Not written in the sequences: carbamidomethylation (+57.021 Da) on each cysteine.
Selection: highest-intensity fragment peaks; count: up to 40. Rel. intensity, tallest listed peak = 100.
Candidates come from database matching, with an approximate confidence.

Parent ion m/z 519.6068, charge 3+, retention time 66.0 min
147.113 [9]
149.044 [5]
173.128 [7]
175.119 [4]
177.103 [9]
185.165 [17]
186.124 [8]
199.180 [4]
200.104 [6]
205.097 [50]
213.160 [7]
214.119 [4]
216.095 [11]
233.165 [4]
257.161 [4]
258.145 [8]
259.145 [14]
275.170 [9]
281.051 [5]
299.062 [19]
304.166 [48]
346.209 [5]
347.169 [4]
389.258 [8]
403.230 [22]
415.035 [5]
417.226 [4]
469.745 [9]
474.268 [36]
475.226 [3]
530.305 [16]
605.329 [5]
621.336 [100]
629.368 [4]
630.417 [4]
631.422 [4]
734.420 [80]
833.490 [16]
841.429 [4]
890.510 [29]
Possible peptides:
1) NVAQVAEDTVLQNR 0.90
Modifications: none
Mass error: +2.0 ppm
Explained intensity: 7%
Cleavages seen: 5 of 13
From protein: Talin 2 (TLN2, F1MQI1)
Measured neutral mass: 1555.799 Da
Fragment matches: y1 (175.119); a2 (186.124); b2 (214.119); a3 (257.161); y3 (417.226); y4 (530.305); y5 (629.368)
Probable co-eluting peptide: FGVIFAGAQK (2+, m/z 519.29): y1 (147.113); b2 (205.097); y2 (275.170); b3 (304.166); y3 (346.209); y4 (403.230); y5 (474.268); y6 (621.336); y7 (734.420); y8 (833.490); y9 (890.510)

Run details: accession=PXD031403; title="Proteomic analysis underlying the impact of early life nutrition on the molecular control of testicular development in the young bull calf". Source species: Bos taurus. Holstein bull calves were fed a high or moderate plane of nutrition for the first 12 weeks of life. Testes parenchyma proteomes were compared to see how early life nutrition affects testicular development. Experimental condition: material: testes parenchyma. The digest was prepared with trypsin. The spectra come from Q Exactive, and fragmentation was by HCD.